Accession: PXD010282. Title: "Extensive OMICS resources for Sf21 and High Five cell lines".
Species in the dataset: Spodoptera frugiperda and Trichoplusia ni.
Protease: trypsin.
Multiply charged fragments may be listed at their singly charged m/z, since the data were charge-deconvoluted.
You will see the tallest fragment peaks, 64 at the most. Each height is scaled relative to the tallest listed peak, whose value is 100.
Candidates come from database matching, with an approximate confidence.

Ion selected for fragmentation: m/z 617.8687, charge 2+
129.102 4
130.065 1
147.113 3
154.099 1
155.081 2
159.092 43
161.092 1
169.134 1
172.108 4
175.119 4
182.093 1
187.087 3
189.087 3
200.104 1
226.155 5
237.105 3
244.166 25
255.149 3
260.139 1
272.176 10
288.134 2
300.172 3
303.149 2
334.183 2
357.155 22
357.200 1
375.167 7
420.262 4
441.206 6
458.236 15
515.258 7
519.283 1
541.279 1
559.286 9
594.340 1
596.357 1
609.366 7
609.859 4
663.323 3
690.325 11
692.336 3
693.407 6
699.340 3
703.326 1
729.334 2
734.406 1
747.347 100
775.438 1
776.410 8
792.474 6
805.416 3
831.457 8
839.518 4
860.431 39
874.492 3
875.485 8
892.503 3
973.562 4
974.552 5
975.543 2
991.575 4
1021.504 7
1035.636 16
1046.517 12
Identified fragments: y1 +K = 147.113; y2 +P = 244.166; y7 = 839.518; y7(2+) = 420.262; y9 +PV = 1035.636; b2 +QA = 200.104; b8 = 892.503; b9 +V = 991.575; y1-H2O = 129.102; y2-H2O = 226.155; b2-H2O = 182.093; b6-NH3 = 663.323; b7-NH3 = 776.410; b8-H2O = 874.492; b8-NH3 = 875.485; b9-H2O = 973.562; b9-NH3 = 974.552; a2 = 172.108; internal-PVHFL = 594.340; internal-PVHFLV = 693.407
Leading candidate: QAPVHFLVVPK, 99%
Formula: C60H95N15O13
Theoretical neutral mass: 1233.7234 Da
Precursor error: -0.4 ppm
Share of listed intensity explained: 24%
Measured neutral mass: 1233.723 Da
Order not fixed by the main ion series: Q1-A2, P3-V4, H5-V8